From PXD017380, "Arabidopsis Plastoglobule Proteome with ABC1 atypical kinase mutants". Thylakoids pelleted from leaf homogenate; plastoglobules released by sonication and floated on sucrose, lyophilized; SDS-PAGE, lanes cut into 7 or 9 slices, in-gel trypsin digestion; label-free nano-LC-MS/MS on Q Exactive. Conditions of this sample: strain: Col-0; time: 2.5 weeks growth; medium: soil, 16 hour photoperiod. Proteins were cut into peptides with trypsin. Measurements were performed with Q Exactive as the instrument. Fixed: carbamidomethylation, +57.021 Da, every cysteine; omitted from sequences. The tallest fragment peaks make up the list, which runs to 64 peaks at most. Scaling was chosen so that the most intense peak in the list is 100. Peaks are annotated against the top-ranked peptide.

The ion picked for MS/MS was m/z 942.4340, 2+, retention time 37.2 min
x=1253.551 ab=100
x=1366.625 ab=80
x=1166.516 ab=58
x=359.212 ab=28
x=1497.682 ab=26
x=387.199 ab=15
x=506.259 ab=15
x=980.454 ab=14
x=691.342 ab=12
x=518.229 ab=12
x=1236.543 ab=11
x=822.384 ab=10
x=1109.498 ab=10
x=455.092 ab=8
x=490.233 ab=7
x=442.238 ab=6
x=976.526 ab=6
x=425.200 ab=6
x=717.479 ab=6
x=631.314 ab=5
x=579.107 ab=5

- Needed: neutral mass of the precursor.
  Neutral mass: 1882.853 Da; formula: (m/z − 1.00728) × 2.

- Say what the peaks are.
  a_5 490.23
y_4 506.26
b_5 518.23
b_6 631.31
y_6 691.34
y_7 822.38
y_9 980.45
y_10 1109.50
y_11 1166.52
y_12 1253.55
y_13 1366.63
y_14 1497.68

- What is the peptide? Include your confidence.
  SDALMLSGESAMGQFPDK, almost certain, 99%

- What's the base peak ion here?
  The signal at m/z 1253.551 corresponds to y_12, namely the last 12 residues (SGESAMGQFPDK), charge 1+.

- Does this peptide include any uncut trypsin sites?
  None were missed.

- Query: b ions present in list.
  b5 and b6.

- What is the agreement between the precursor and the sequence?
  Calculation gives m/z 942.4293, hence an error of +5.0 ppm.